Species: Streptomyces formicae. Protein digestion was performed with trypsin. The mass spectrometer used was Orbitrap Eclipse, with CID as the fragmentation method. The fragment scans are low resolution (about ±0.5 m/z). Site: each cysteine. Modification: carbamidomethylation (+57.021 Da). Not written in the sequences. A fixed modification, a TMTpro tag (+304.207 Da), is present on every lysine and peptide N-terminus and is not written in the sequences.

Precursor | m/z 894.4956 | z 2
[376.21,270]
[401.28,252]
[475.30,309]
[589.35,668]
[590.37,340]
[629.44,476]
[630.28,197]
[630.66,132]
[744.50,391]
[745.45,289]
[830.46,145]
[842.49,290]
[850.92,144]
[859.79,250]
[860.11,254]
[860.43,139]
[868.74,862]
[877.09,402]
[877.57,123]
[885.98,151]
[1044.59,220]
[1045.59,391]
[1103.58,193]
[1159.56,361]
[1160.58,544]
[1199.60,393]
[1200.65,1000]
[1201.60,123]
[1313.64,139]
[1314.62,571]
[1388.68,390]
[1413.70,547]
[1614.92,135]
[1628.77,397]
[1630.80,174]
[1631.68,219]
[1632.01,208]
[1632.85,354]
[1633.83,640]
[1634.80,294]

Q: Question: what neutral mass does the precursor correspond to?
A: 1786.977 Da [(m/z − 1.00728) × 2].

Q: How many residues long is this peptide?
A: Number of residues: 14.

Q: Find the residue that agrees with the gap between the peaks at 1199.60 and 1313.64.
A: The interval measures 114.04 and matches asparagine (N), residue mass 114.04.

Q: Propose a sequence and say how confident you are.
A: AVNPGSVDDLDLLR
Estimated probability: 99%

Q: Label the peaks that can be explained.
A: 401.28: y3; 629.44: y5; 744.50: y6; 1045.59: y9; 1199.60: y11; 1313.64: y12; 376.21: b1; 475.30: b2; 589.35: b3; 830.46: b6; 1044.59: b8; 1159.56: b9; 842.49: y7-NH3; 590.37: b3 M+1; 630.28: y5 M+1

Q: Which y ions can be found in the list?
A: y3, y5, y6, y9, y11 and y12.

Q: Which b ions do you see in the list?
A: b1, b2, b3, b6, b8 and b9.

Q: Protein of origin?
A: Acetoacetyl-CoA synthetase (KY5_1122c, A0A291Q302), residues 638 to 651.

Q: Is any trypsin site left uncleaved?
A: None were missed.